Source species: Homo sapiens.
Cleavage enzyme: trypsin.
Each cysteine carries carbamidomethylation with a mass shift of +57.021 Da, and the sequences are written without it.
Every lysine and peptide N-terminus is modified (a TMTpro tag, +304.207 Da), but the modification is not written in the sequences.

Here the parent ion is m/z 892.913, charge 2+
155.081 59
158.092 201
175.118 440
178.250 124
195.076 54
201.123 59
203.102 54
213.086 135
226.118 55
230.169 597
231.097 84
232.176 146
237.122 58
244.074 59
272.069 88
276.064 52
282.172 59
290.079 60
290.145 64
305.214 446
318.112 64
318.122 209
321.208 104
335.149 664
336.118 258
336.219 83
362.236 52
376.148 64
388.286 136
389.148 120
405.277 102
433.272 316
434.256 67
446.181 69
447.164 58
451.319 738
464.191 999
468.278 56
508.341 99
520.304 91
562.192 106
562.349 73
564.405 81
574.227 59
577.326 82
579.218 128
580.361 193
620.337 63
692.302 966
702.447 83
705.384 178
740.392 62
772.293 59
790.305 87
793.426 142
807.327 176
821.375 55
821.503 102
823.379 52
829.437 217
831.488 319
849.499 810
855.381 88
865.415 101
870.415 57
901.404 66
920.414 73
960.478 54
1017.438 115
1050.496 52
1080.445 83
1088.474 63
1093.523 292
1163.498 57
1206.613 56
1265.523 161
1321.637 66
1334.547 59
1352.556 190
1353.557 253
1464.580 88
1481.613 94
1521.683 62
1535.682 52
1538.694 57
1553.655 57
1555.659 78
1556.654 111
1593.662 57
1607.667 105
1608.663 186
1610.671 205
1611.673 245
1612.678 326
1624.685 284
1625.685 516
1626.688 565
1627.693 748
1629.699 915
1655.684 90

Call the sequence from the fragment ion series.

For precursor m/z 892.913 and charge 2+: neutral mass 1783.811 Da.

Reading from the C-terminal end, the y series starts at water plus a proton (19.018):
y1 175.118: +156.100 = R
y2 335.149: +160.031 = C(+57.02)
y3 464.191: +129.042 = E
y4 579.218: +115.027 = D
y5 692.302: +113.084 = L/I
y6 807.327: +115.025 = D
y7 920.414: +113.087 = L/I
y8 1080.445: +160.031 = C(+57.02)
y10 1265.523: +185.078 = tentatively A + N, or G + Q, order unknown
y11 1352.556: +87.033 = S
Remaining mass between the last y ion and MH+: 432.26 = Q with the terminal +304.21

b series, read from the N-terminus, beginning at a proton (1.007):
b1 433.272: +432.265 = Q with the terminal +304.21
b2 520.304: +87.032 = S
b3 577.326: +57.022 = G
b4 705.384: +128.058 = Q
b5 865.415: +160.031 = C(+57.02)
b7 1093.523: +228.108 = tentatively D + L/I, or E + V, or M + P, order unknown
b8 1206.613: +113.090 = L/I
b9 1321.637: +115.024 = D
Step from the last b ion to MH+ less water: 445.17 = an unassigned stretch

matched_peptide = QSGQCLDIDECR; calculated_mass = 1783.815 Da. Telling L from I takes more than these masses.

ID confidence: 0.99
Peak assignments:
- 175.118: y1
- 335.149: y2
- 464.191: y3
- 579.218: y4
- 692.302: y5
- 807.327: y6
- 920.414: y7
- 1080.445: y8
- 1265.523: y10
- 1352.556: y11
- 433.272: b1
- 520.304: b2
- 577.326: b3
- 705.384: b4
- 865.415: b5
- 1093.523: b7
- 1206.613: b8
- 1321.637: b9
- 158.092: y1-NH3
- 318.122: y2-NH3
- 446.181: y3-H2O
- 447.164: y3-NH3
- 562.192: y4-NH3
- 790.305: y6-NH3
- 1334.547: y11-H2O
- 405.277: a1
- 389.148: internal CLD
- 305.214: whole tag
- 1353.557: y11 iso1